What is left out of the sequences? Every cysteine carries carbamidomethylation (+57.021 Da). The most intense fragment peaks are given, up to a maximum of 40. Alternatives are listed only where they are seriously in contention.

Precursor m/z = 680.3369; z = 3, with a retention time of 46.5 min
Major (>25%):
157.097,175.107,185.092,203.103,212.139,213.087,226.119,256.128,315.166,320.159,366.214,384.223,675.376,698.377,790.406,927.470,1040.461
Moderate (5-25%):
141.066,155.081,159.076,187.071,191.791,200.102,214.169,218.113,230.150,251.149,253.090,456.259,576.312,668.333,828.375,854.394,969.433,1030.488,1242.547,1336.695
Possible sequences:
1. TTADADARIDPDVPGTKPQA - 90%
Precursor error: -3.8 ppm; Intensity explained: 68%; Observed mass: 2037.989 Da; Stretches of unproven order: A3-A5, D6-D10, P11-D12, P14-K17, Q19-A20
Peak assignments: 218.113 = y2, 315.166 = y3, 698.377 = y7, 790.406 = y15(2+), 203.103 = b2, 1030.488 = b10, 1242.547 = b12, 200.102 = y2-H2O, 185.092 = b2-H2O, 256.128 = b3-H2O, 175.107 = a2, 141.066 = int. GT-H2O, 155.081 = int. PG, 159.076 = int. GT, 187.071 = int. AD, 212.139 = int. TK-H2O, 213.087 = int. DP, 226.119 = int. PQ, 230.150 = int. TK, 384.223 = int. PGTK, 456.259 = int. DARI

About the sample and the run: The sample under study is from Microbacterium sp. LEw-1055. Conditions of this sample: strain: Viu22. Digested with trypsin. Data were collected on Q Exactive HF.